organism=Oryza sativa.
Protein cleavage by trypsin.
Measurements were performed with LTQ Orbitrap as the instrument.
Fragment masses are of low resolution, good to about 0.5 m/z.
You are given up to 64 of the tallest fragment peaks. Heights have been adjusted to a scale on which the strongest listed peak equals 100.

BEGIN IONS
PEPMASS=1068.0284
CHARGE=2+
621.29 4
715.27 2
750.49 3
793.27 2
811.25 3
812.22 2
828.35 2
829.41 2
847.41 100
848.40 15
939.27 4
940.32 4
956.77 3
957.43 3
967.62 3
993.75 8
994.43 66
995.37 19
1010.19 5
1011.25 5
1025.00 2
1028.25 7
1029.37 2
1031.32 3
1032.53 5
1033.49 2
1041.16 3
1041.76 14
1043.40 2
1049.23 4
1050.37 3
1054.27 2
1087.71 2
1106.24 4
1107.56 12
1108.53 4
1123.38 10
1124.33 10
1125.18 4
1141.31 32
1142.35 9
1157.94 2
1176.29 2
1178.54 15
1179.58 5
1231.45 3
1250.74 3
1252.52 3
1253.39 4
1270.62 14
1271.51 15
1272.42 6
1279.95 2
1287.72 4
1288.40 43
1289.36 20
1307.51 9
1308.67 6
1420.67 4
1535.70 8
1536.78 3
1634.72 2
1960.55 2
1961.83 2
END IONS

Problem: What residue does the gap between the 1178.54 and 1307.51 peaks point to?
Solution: gap=128.97; residue=glutamate (E); residue mass=129.04

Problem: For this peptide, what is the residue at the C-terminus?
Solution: Arginine, i.e. R.

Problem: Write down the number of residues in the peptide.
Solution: Number of residues: 19.

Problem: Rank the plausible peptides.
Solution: SNLGEVDLEALFPEGFLER (99%)

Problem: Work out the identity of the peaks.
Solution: y5 (621.29), b7 (715.27), y6 (750.49), b8-NH3 (811.25), b8-NH3 iso1 (812.22), b8 (828.35), y7-H2O (829.41), y7 (847.41), y7 iso1 (848.40), b9 (957.43), y17++ (967.62), y8 (994.43), y8 iso1 (995.37), y9 (1107.56), y9 iso1 (1108.53), b11-H2O (1123.38), b11-NH3 (1124.33), b11-NH3 iso1 (1125.18), b11 (1141.31), b11 iso1 (1142.35), y10 (1178.54), y10 iso1 (1179.58), b12-H2O (1270.62), b12-NH3 (1271.51), b12-NH3 iso1 (1272.42), b12 (1288.40), b12 iso1 (1289.36), y11 (1307.51), y11 iso1 (1308.67), y12 (1420.67), y13 (1535.70), y13 iso1 (1536.78), y14 (1634.72)

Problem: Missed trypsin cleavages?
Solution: No missed cleavages.

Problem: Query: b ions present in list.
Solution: b7, b8, b9, b11 and b12.